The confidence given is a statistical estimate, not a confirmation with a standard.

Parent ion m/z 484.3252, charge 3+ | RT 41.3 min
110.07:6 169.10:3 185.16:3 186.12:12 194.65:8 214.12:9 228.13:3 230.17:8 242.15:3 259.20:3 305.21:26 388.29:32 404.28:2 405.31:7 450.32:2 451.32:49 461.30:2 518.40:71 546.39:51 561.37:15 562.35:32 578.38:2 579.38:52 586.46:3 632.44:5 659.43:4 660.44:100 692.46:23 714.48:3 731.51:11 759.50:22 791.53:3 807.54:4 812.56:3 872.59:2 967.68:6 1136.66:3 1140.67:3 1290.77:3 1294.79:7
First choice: K[+304.2071]INVLQK[+304.2071]
Assignment confidence: very likely, 85%
Other possibilities: none of these (long shot, 15%)
Modifications: a TMTpro tag on K1 and a TMTpro tag on K7
Calculated monoisotopic mass: 1449.9528 Da
Error: +0.6 ppm
Observed mass: 1449.954 Da
Stretches of unproven order: K1-I2
Peak identities: 660.44 is b3; 518.40 is a2; 579.38 is y2; 546.39 is b2; 451.32 is y1; 562.35 is y2-NH3; 305.21 is cleaved tag; 692.46 is y3; 759.50 is b4; 561.37 is y2-H2O; 186.12 is int(NV-CO); 731.51 is a4; 214.12 is int(NV); 405.31 is a1; 632.44 is a3; 228.13 is int(IN); 791.53 is y4; 242.15 is int(LQ); 872.59 is b5

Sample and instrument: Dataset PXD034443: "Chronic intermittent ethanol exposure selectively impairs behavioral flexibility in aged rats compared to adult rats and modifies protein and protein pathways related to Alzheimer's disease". Sample species: Rattus norvegicus. Experimental condition: material: hippocampus; time: young adult (8 weeks old at start); tmt mix: ethanol gavage and water gavage rats; fraction: 16. Cleaved with trypsin. Instrument for these spectra: Q Exactive HF.